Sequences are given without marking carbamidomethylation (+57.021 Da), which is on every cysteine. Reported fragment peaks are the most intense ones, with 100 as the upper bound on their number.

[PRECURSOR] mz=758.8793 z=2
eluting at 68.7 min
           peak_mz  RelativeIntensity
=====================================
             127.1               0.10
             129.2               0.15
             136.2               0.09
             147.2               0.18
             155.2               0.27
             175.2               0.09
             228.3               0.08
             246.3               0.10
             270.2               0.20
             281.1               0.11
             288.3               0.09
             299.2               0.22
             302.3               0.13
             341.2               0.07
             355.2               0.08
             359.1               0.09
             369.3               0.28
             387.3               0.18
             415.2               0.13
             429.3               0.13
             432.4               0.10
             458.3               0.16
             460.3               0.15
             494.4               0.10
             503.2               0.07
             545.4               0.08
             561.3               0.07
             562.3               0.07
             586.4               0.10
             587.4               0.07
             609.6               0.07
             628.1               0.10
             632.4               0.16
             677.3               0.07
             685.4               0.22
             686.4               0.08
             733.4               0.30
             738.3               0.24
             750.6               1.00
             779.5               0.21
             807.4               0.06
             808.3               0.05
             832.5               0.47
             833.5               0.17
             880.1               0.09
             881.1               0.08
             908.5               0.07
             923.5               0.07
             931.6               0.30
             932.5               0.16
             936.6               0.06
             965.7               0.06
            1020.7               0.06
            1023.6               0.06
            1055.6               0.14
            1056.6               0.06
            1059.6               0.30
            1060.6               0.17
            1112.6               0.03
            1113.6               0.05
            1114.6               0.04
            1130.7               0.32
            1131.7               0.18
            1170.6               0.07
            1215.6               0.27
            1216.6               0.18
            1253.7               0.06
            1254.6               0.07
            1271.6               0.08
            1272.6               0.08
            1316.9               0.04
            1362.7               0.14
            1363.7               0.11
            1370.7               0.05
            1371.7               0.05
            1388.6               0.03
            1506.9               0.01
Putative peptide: [+26.0157]-KFCFEPTSFTVK [75%]
Peak annotations:
147.2 → y1
246.3 → y2
494.4 → y4
779.5 → y7
1055.6 → y9
1215.6 → y10
1362.7 → y11
155.2 → b1
302.3 → b2
738.3 → b5
936.6 → b7
1023.6 → b8
1170.6 → b9
1271.6 → b10
1370.7 → b11
129.2 → y1-H2O
228.3 → y2-H2O
1253.7 → b10-H2O
1254.6 → b10-NH3
127.1 → a1
807.4 → a6
1056.6 → y9 iso1
1216.6 → y10 iso1
1272.6 → b10 iso1
1363.7 → y11 iso1

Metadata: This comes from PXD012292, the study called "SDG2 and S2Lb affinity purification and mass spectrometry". The sample under study is from Arabidopsis thaliana. Sample details: material: seedlings; time: 10 days old. Proteolysis: trypsin. Analysis was carried out on Orbitrap Fusion. Fragment m/z values are accurate only to about 0.5.